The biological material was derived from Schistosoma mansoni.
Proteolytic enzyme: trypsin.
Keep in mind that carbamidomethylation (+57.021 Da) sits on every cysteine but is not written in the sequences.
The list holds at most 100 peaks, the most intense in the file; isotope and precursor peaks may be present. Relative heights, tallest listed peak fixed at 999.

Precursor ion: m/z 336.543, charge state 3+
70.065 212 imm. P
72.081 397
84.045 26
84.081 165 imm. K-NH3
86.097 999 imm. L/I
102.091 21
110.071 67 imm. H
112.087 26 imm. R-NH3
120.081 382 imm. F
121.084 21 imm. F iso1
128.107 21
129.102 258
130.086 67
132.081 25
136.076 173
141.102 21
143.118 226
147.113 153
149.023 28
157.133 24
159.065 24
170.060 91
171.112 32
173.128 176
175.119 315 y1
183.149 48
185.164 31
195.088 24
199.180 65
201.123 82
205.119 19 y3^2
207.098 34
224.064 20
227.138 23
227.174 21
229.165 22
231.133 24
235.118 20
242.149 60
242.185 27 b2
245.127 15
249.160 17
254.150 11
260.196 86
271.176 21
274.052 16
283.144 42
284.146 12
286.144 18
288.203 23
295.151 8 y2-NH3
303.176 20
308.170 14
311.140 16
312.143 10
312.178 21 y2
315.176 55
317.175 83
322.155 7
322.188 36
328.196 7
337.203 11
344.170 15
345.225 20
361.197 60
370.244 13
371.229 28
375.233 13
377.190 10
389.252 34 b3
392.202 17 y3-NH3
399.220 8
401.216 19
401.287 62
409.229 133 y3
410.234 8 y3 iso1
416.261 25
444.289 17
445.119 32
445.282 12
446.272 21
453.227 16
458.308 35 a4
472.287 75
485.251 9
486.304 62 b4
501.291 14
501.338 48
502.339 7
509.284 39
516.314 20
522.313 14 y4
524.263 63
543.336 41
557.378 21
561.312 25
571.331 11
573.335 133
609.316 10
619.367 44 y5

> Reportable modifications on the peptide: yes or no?
Modifications to report: none.

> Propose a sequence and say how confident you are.
1. LKFPLPHR: 99%

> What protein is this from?
60S ribosomal protein L18a (c7587_g1_i1, A0A146MGA2), residues 150 to 157; the same sequence is also encoded elsewhere (other genes: 1).

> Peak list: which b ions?
b2, b3 and b4.

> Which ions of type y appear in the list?
y1, y2, y3, y4 and y5.